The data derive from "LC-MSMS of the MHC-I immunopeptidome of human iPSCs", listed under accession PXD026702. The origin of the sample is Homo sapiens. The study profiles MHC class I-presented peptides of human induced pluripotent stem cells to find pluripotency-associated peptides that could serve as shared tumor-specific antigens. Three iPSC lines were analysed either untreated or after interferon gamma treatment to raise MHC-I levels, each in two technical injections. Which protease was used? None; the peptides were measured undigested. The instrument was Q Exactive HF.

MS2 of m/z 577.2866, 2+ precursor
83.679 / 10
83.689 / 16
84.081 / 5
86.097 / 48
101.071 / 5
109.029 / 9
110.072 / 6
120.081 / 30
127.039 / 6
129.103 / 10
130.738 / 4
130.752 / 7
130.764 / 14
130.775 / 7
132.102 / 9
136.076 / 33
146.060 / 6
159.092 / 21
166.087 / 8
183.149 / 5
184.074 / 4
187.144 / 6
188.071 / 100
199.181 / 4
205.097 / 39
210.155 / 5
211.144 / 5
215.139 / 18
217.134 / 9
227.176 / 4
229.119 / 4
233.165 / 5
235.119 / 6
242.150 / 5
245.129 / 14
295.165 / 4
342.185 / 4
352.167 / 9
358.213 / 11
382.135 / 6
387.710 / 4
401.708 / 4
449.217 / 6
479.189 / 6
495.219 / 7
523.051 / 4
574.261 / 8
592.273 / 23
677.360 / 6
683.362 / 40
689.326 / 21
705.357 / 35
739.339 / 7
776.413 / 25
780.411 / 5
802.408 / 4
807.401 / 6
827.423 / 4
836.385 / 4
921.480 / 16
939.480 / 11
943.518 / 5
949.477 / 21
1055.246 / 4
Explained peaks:
86.097 → imm L/I
110.072 → imm H
120.081 → imm F
159.092 → imm W
183.149 → a2
205.097 → y1
211.144 → b2
352.167 → y2
358.213 → int(LPF)
382.135 → int(HED)
401.708 → b7++
449.217 → y3
479.189 → int(PHED)
495.219 → int(HEDL)
574.261 → b5-H2O
592.273 → b5
677.360 → a6
689.326 → int(PHEDLP)
705.357 → b6
802.408 → b7
921.480 → a8
949.477 → b8
First choice: LPHEDLPFW
Estimated probability: 99%
Other contenders: none in contention
Mass error: -1.5 ppm
Backbone bonds with an ion: 5 of 8
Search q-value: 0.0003
Organism: Homo sapiens
Observed mass: 1152.559 Da
Order not fixed by the main ion series: L1-P2, H3-D5